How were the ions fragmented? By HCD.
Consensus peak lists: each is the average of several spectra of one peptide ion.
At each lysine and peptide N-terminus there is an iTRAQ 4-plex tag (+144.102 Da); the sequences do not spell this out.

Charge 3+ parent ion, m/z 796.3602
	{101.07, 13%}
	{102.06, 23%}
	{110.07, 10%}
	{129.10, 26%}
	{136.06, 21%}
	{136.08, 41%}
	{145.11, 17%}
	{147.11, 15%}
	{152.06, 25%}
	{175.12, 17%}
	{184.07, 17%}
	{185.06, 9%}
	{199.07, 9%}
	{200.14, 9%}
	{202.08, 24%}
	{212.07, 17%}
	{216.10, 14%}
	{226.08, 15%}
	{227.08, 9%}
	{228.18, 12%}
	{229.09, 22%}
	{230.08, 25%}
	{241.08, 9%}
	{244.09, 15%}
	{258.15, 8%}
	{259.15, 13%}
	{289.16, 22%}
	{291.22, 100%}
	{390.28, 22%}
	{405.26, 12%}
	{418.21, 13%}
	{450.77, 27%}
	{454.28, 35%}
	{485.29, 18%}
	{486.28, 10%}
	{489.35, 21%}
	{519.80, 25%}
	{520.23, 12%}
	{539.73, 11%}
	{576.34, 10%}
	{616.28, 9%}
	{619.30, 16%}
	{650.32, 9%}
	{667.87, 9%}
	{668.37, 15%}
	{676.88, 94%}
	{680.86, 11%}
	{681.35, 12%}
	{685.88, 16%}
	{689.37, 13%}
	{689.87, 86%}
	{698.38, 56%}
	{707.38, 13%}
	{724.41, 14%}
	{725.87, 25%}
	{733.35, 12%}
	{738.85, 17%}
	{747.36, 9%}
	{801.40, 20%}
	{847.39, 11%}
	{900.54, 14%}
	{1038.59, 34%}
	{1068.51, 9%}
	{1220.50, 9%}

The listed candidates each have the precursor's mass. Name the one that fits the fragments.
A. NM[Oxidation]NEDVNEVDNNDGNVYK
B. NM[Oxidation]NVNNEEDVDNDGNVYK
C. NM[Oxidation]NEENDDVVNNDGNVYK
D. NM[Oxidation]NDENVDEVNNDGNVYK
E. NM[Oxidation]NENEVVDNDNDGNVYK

Pick B, NM[Oxidation]NVNNEEDVDNDGNVYK. The number of matched b and y ions is 5 for A, 10 for B, 5 for C, 5 for D and 6 for E.

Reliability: 99%
Peak annotations: y1 at 291.22, y2 at 454.28, y5 at 724.41, y8 at 1068.51, b1 at 259.15, b3 at 520.23, b4 at 619.30, b5 at 733.35, b6 at 847.39, b9 at 1220.50, y5-17 at 707.38, immonium E at 102.06, immonium Y at 136.08, tag ion at 145.11